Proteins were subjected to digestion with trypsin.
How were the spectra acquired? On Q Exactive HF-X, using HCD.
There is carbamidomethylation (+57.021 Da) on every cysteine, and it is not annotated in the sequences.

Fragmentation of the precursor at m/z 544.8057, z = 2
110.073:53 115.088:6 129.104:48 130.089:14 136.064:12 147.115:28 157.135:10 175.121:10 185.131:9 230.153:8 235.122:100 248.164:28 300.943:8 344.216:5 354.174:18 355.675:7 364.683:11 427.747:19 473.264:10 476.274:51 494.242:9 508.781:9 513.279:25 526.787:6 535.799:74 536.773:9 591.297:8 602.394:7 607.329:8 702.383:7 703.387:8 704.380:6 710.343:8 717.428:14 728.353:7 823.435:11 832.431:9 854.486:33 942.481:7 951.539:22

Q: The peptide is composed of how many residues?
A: Number of residues: 9.

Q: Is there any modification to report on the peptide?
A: No, none.

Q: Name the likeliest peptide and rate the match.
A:
1. HPHDIQITK (99%)

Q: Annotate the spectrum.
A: 110.073 Imm-H, 129.104 y1-H2O, 130.089 y1-NH3, 147.115 y1, 230.153 y2-H2O, 235.122 b2, 248.164 y2, 354.174 b3-H2O, 355.675 b6-H2O²⁺, 364.683 b6²⁺, 427.747 y7²⁺, 476.274 y8²⁺, 494.242 internal-HDIQ, 535.799 precursor-H2O²⁺, 591.297 internal-PHDIQ, 602.394 y5, 704.380 internal-PHDIQI, 710.343 b6-H2O, 717.428 y6, 728.353 b6, 823.435 b7-H2O, 854.486 y7, 951.539 y8

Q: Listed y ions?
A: y1, y2, y5, y6, y7 and y8.

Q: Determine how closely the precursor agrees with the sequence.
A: Calculated m/z: 544.7960; error: +17.8 ppm.

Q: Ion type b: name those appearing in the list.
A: b2 and b6.

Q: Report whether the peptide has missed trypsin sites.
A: Missed sites: 0.